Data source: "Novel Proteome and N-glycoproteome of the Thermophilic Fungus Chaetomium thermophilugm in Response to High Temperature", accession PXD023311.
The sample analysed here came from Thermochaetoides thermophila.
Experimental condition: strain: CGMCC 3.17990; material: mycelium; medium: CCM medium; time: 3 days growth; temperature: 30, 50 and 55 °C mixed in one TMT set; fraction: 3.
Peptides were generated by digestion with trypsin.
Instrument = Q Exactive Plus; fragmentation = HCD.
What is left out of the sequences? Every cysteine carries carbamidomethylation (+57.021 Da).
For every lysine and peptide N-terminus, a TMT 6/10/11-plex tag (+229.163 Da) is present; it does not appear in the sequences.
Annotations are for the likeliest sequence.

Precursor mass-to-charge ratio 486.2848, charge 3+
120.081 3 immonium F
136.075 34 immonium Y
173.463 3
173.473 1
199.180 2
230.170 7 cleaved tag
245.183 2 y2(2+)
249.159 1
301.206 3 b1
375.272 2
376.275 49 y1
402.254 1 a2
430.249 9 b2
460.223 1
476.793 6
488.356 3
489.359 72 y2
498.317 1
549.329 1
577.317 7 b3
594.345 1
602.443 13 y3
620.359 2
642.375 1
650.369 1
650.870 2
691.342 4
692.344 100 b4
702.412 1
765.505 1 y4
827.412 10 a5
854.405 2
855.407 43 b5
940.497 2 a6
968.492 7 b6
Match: AEFDYLLK
Est. probability: 99%
Alternative assignments: n/a
Modified residues: only the fixed ones
Elemental formula: C64[13C]8H111N11[15N]2O18
Monoisotopic mass: 1455.8379 Da
Matched intensity: 91%
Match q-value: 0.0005
Source protein: Elongation factor G, mitochondrial (MEF1, G0SBX5)
Protein positions: 1082-1089
Organism: Chaetomium thermophilum
Observed mass: 1455.833 Da
Order taken from the database: none